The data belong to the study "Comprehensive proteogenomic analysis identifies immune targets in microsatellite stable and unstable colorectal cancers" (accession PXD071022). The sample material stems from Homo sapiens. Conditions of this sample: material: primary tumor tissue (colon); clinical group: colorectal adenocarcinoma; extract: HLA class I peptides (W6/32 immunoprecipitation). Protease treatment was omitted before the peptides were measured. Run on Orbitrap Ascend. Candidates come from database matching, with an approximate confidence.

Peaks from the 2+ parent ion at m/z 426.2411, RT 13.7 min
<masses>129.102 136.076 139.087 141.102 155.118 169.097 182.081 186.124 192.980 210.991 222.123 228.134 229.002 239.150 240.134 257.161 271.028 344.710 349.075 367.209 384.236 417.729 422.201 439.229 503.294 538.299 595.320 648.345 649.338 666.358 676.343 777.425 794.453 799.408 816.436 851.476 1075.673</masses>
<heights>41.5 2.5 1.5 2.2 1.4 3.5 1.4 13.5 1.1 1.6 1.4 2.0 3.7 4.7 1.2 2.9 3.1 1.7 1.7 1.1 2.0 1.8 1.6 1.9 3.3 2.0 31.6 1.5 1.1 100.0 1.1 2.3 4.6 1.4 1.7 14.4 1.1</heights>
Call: GKAGVRTY
Posterior probability: 99%
Modified residues: none; Calculated monoisotopic mass: 850.4661 Da; Error: +1.8 ppm; Share of listed intensity explained: 74%; Source protein: Versican core protein (VCAN, P13611); Taxon: Homo sapiens; Order not shown by the fragments: R6-T7
Explained peaks: 182.081 is y(1); 439.229 is y(3); 538.299 is y(4); 595.320 is y(5); 666.358 is y(6); 794.453 is y(7); 186.124 is b(2); 257.161 is b(3); 422.201 is y(3)-NH3; 648.345 is y(6)-H2O; 649.338 is y(6)-NH3; 777.425 is y(7)-NH3; 169.097 is b(2)-NH3; 239.150 is b(3)-H2O; 240.134 is b(3)-NH3; 417.729 is precursor-NH3 2+; 851.476 is precursor; 228.134 is int AGV; 384.236 is int AGVR; 136.076 is imm. Y